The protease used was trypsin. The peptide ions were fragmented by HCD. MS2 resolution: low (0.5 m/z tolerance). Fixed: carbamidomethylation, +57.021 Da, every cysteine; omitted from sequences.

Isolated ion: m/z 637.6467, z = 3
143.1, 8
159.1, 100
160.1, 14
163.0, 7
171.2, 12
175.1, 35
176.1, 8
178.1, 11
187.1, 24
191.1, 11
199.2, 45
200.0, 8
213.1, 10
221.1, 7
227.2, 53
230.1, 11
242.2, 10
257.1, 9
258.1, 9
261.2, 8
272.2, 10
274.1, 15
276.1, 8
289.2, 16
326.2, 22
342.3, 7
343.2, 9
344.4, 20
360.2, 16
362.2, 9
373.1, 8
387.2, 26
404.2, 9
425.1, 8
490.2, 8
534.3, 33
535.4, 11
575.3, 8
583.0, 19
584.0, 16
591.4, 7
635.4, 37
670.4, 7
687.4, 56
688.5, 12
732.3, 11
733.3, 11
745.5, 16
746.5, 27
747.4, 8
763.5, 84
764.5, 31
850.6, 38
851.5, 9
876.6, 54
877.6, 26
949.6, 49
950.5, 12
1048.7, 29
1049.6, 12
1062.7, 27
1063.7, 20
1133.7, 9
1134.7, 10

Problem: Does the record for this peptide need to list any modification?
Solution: No modifications to list.

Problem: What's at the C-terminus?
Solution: Arginine [R].

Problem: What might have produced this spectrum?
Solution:
1. VSMGDCQAWLQTFLVR: 99%

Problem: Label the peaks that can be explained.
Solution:
mz,ion
159.1,W immonium
763.5,y6
876.6,y7
635.4,y5
175.1,y1
534.3,y4
764.5,y6 isotope
746.5,y6-NH3
1062.7,y8
387.2,y3
877.6,y7 isotope
187.1,b2
1063.7,y8 isotope
745.5,y6-H2O
274.1,y2
535.4,y4 isotope
1133.7,y9
747.4,y6-NH3 isotope
490.2,b5
425.1,b8++

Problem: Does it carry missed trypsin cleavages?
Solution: No, none.

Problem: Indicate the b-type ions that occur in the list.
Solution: b2, b5 and b8.

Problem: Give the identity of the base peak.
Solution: The peak at m/z 159.1 belongs to W immonium, i.e. the immonium ion of tryptophan.